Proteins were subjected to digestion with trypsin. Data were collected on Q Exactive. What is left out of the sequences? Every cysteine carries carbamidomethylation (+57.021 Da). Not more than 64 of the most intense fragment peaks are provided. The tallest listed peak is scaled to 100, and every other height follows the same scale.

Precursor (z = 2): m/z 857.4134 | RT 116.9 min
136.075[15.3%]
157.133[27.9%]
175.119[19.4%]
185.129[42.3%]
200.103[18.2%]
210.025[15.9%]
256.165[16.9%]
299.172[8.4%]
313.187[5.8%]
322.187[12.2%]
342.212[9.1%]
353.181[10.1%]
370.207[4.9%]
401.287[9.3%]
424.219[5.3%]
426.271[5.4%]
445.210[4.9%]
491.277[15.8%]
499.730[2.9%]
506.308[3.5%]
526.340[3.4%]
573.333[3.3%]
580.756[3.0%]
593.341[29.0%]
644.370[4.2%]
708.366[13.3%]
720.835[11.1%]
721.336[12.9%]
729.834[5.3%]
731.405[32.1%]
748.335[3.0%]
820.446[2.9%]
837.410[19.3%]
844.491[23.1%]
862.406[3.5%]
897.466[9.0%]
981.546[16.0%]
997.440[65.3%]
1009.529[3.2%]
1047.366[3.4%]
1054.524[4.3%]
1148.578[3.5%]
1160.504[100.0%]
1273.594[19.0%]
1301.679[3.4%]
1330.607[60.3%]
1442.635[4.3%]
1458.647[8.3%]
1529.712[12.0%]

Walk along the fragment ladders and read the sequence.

The precursor, m/z 857.4134 with charge state 2+, has neutral mass 1712.812 Da.

y ladder, read from the C-terminal end, beginning with water plus a proton (19.018):
y1 175.119: +156.101 = R
y2 322.187: +147.068 = F
y4 506.308: +184.121 = a gap that fits A + L/I (order open)
y5 593.341: +87.033 = S
y6 708.366: +115.025 = D
y7 837.410: +129.044 = E
y8 997.440: +160.030 = C(+57.02)
y9 1160.504: +163.064 = Y
y10 1273.594: +113.090 = L/I
y11 1330.607: +57.013 = G
y13 1529.712: +199.105 = a gap that fits A + Q (order open)
How far from the last y ion to MH+? 184.11 = a gap that fits A + L/I (order open)

b series from the N-terminal end, starting value H+ (1.007):
b2 185.129: +184.122 = a gap that fits A + L/I (order open)
b3 256.165: +71.036 = A

Across the two ladders, b 256.165 to the complement of y 1330.607: 128.05 = Q

The steps fix [184.122]AQGLYCEDS[184.121]FR, where a mass stands for residues that they leave open. L is written for L/I.

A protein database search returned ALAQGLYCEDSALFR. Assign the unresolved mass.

AL weighs 184.121, for the gap of 184.122.
AL weighs 184.121, for the gap of 184.121.
Its calculated mass is 1712.819 Da, and the precursor gives 1712.812.

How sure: 0.99
Assignments:
* 136.075 = imm Y
* 157.133 = a2
* 175.119 = y1
* 185.129 = b2
* 200.103 = internal-AQ
* 256.165 = b3
* 299.172 = internal-QGL
* 313.187 = internal-LAQ
* 322.187 = y2
* 370.207 = internal-LAQG
* 424.219 = b5-NH3
* 506.308 = y4
* 580.756 = y9++
* 593.341 = y5
* 708.366 = y6
* 720.835 = y12-H2O++
* 721.336 = y12-H2O++ 13C
* 729.834 = y12++
* 837.410 = y7
* 997.440 = y8
* 1160.504 = y9
* 1273.594 = y10
* 1330.607 = y11
* 1529.712 = y13